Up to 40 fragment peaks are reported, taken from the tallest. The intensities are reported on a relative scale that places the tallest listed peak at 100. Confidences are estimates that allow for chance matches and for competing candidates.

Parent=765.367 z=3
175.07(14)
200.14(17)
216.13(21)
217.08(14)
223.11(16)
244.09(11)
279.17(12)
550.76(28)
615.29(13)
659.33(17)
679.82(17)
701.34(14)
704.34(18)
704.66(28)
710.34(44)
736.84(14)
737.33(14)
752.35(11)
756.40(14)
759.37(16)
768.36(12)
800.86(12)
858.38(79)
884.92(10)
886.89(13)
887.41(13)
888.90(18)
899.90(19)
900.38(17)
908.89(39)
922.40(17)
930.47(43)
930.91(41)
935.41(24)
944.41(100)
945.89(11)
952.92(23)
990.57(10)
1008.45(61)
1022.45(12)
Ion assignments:
int. AK: 200.14
int. DT: 217.08
int. NE: 244.09
y2: 279.17
b9(2+): 550.76
b10(2+): 615.29
b11(2+): 679.82
b12(2+): 736.84
parent-H2O(3+): 759.37
b13(2+): 800.86
b14(2+): 858.38
b15-H2O(2+): 899.90
b15-NH3(2+): 900.38
b15(2+): 908.89
b16-H2O(2+): 935.41
b16(2+): 944.41
b17(2+): 1008.45
Interpretation: ARRQMVNEDEENQDTAKIF
Confidence: 99%
Alternatives: none close
Chemical formula: C94H152N30O35S; Theoretical neutral mass: 2293.0757 Da; Intensity explained: 53%; Bonds covered: 9 of 18; From protein: Nexilin (NEXN, Q0ZGT2); Protein positions: 284-302; Protein's organism: Homo sapiens; Observed mass: 2293.079 Da

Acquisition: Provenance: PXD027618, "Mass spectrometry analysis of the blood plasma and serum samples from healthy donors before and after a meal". The biological source of the sample is Homo sapiens. Healthy donors gave serum before a meal and 3, 5, 7 and 9 h after a meal to follow how microbiota-derived (non-human) peptides in the bloodstream change over time after food intake. Serum peptidomes were searched against a combined human and human-microbiota protein database. The peptides were measured without protease digestion. Instrument for these spectra: Q Exactive HF.